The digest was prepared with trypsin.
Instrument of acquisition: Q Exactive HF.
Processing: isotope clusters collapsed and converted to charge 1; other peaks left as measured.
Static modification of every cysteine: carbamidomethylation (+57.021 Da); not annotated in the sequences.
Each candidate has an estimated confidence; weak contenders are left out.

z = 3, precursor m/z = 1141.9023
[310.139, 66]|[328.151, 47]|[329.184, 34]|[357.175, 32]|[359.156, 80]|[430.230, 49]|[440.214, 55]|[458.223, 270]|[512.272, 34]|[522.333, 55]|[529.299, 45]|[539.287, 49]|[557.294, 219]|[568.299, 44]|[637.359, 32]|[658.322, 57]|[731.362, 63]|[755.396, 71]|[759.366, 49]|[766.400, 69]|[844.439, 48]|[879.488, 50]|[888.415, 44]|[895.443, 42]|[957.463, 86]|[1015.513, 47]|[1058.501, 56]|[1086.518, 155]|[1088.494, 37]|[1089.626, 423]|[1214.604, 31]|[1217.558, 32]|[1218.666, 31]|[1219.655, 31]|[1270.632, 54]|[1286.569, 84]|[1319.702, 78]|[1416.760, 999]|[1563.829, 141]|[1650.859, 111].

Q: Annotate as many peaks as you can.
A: y4 at 522.333, y5 +D at 637.359, y6 +E at 766.400, y7 +I at 879.488, y9 +PL at 1089.626, y10 +E at 1218.666, y11 +T at 1319.702, y12 +P at 1416.760, y13 +F at 1563.829, y14 +S at 1650.859, b4 at 329.184, b5 +E at 458.223, b6 +V at 557.294, b8 +PT at 755.396, b10 +PY at 1015.513, b12 +AQ at 1214.604, b5-H2O at 440.214, b6-H2O at 539.287, a5 at 430.230, a6 at 529.299, internal-PTE-H2O at 310.139, internal-PTE at 328.151, internal-TGAE at 359.156, internal-PLIED at 568.299, internal-PTPYAQ at 658.322, internal-PLIEDY at 731.362

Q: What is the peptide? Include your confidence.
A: VTGAEVPTPYAQGLEEMSFPTEPLIEDYIVK
Posterior probability: 99%

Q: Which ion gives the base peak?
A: Assignment for m/z 1416.760: y12, i.e. the last 12 residues (PTEPLIEDYIVK), charge 1+.

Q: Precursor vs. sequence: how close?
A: The m/z calculates to 1141.9021, so the error is +0.2 ppm.

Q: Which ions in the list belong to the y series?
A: y4, y5, y6, y7, y9, y10, y11, y12, y13 and y14.

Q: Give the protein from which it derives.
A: Pyruvate dehydrogenase E1 component subunit beta (BJF96_g3642, A0A2J8DTF1), residues 344 to 374.